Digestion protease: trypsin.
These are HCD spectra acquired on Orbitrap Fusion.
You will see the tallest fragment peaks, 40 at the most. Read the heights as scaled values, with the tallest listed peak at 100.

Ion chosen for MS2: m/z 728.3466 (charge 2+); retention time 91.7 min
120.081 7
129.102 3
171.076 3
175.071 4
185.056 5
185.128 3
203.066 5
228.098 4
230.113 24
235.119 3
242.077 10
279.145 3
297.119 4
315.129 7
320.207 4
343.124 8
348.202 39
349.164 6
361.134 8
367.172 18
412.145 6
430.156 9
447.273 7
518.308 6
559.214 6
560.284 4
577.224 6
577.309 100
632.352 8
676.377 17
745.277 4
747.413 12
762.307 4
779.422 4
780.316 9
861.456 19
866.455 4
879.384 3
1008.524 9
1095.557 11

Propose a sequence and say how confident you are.
DSGTSFNAVPLHPN (confidence 99%)

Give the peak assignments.
120.081 → imm(F)
175.071 → a2
185.056 → b2-H2O
203.066 → b2
230.113 → y2
235.119 → internal-HP
242.077 → b3-H2O
343.124 → b4-H2O
348.202 → internal-PLH
349.164 → y3-H2O
361.134 → b4
367.172 → y3
430.156 → b5-H2O
447.273 → internal-VPLH
560.284 → y5-NH3
577.224 → b6-H2O
577.309 → y5
676.377 → y6
747.413 → y7
762.307 → b8-H2O
780.316 → b8
861.456 → y8
879.384 → b9
1008.524 → y9
1095.557 → y10

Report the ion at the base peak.
Assignment for m/z 577.309: y5, i.e. the last 5 residues (PLHPN), charge 1+.

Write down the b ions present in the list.
b2, b4, b8 and b9.

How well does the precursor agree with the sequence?
m/z calculated: 728.3468. Resulting error: -0.2 ppm.